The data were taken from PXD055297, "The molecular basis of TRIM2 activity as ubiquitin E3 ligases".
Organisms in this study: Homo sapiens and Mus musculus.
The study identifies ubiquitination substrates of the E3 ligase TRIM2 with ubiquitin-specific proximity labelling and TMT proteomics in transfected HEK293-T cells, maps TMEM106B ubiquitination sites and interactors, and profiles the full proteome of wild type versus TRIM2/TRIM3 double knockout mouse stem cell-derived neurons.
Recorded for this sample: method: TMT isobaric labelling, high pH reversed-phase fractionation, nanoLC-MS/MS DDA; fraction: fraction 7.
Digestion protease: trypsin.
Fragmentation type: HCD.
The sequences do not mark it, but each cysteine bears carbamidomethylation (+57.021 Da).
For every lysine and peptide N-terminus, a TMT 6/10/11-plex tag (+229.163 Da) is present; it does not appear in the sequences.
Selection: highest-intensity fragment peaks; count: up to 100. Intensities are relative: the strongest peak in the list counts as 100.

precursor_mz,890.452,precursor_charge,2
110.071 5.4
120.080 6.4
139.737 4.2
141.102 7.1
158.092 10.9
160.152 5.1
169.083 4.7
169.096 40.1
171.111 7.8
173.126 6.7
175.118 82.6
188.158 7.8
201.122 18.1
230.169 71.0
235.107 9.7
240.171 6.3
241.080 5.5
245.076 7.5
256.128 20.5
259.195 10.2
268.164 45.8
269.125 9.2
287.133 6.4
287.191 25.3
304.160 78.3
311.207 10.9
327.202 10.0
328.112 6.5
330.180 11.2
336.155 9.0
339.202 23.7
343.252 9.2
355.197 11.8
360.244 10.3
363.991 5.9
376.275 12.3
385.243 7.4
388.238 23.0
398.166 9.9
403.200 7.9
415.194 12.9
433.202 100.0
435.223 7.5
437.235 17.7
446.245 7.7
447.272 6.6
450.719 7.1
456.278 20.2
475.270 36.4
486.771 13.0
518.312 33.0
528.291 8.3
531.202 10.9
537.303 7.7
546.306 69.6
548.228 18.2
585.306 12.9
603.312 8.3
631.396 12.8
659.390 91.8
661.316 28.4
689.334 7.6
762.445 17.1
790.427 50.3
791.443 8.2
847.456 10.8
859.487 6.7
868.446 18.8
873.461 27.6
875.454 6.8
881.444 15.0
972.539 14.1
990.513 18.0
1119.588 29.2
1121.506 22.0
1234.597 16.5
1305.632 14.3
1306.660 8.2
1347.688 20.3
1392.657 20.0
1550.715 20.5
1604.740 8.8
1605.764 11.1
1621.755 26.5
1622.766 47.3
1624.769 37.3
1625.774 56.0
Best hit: GTSALMTVELDEER (prob. 99%)
Chemical formula: C71[13C]4H127N18[15N]O28S
Theoretical neutral mass: 1778.8923 Da
Intensity explained: 58%
Cleavages seen: 11 of 13
Precursor neutral mass: 1778.889 Da
Assignments:
433.202	y3
659.390	b5
175.118	y1
304.160	y2
230.169	cleaved tag
546.306	b4
790.427	b6
475.270	b3
518.312	a4
1119.588	b9
661.316	y5
873.461	b7-H2O
287.191	b1
388.238	b2
1121.506	y9
1347.688	b11
1392.657	y12
548.228	y4
201.122	int TV
1234.597	y10
881.444	p-H2O^2+
1305.632	y11
972.539	b8-H2O
415.194	y3-H2O
631.396	a5
158.092	y1-NH3
531.202	y4-NH3
360.244	a2
259.195	a1
528.291	b4-H2O
403.200	int SALM
245.076	int DE
173.126	int TV-CO
447.272	a3
287.133	y2-NH3